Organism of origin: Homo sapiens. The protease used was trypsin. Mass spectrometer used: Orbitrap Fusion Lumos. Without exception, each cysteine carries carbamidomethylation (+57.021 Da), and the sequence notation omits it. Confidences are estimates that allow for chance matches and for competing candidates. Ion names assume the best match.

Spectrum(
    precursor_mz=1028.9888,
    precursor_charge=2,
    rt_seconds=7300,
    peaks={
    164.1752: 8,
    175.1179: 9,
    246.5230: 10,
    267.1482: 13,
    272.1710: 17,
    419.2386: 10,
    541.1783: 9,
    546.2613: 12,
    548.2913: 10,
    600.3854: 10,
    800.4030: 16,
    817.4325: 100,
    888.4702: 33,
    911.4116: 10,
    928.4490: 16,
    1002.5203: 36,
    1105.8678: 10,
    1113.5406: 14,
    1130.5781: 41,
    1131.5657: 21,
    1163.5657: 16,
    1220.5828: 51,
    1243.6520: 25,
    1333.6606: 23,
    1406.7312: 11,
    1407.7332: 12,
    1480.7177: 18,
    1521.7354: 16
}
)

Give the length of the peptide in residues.
18 residues long.

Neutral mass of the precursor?
Multiplying (m/z − 1.00728) by 2 gives a neutral mass of 2055.963 Da.

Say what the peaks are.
{"175.1179": "y1", "272.1710": "y2", "419.2386": "y3", "817.4325": "y7", "888.4702": "y8", "1002.5203": "y9", "1130.5781": "y10", "1243.6520": "y11", "1406.7312": "y12", "1521.7354": "y13", "800.4030": "y7-NH3", "1113.5406": "y10-NH3", "1407.7332": "y12 isotope"}

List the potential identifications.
{"GLDSYDYLQNAPPGFFPR": "almost certain, 99%"}

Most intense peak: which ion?
The peak at m/z 817.4325 is the ion y7, which here means the last 7 residues (PPGFFPR), charge 1+.

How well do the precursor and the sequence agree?
m/z calculated: 1028.9918. Resulting error: -2.9 ppm.

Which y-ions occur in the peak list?
y1, y2, y3, y7, y8, y9, y10, y11, y12 and y13.

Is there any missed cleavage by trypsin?
Count: 0.